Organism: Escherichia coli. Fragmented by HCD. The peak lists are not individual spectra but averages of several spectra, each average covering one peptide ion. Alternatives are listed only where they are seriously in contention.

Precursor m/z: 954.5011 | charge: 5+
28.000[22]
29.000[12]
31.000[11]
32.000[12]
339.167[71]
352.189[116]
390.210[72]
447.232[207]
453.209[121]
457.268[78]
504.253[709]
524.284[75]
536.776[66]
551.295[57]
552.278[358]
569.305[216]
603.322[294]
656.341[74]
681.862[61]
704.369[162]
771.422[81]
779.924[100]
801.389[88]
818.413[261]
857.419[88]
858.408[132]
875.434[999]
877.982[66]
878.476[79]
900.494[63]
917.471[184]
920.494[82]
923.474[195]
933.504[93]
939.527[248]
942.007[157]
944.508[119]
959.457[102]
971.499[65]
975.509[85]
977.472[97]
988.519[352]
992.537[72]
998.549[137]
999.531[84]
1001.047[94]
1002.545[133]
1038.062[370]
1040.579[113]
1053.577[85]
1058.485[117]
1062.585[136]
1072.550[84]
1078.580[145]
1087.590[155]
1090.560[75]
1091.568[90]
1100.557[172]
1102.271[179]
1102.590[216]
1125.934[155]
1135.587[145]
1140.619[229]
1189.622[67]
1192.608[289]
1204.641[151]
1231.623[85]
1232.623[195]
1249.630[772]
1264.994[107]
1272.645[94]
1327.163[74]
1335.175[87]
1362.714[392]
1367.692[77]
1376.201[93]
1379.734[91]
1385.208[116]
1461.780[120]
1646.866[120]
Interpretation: QVQNVSYGTIVNVRPVQIQGGDDSNVIGAIGGAVLGGFLGNTVGGGTGR
Conf.: secure
Theoretical neutral mass: 4767.4692 Da
Bonds covered: 27 of 48
From protein: Outer membrane lipoprotein SlyB (slyB, P0A905)
Species: Escherichia coli
Order not fixed by the main ion series: Q1-V5, Y7-T9, N12-R14, P15-V16, G20-N25, G28-I30, G31-A33, G46-R49
Annotated peaks: y4 390.21 | y5 447.23 | y6 504.25 | y7 603.32 | y8 704.37 | y9 818.41 | y10 875.43 | y11 988.52 | y12 1135.59 | y13 1192.61 | y14 1249.63 | y15 1362.71 | y15++ 681.86 | y16 1461.78 | y19 1646.87 | y22++ 944.51 | y23++ 1001.05 | b5 569.31 | b6 656.34 | b9 977.47 | b10 1090.56 | b11 1189.62 | b14++ 779.92 | b16++ 877.98 | b17++ 942.01 | b18++ 998.55 | b19++ 1062.59 | b25++ 1335.18 | y10-H2O 857.42 | y11-NH3 971.50 | y14-H2O 1231.62 | y23-NH3++ 992.54 | b3-NH3 339.17 | b4-NH3 453.21 | b5-H2O 551.30 | b5-NH3 552.28 | b7-H2O 801.39 | b8-H2O 858.41 | b9-H2O 959.46 | b10-H2O 1072.55 | b17-NH3++ 933.50 | b19-H2O++ 1053.58 | b26-NH3++ 1376.20 | b16++ isotope 878.48 | b10 isotope 1091.57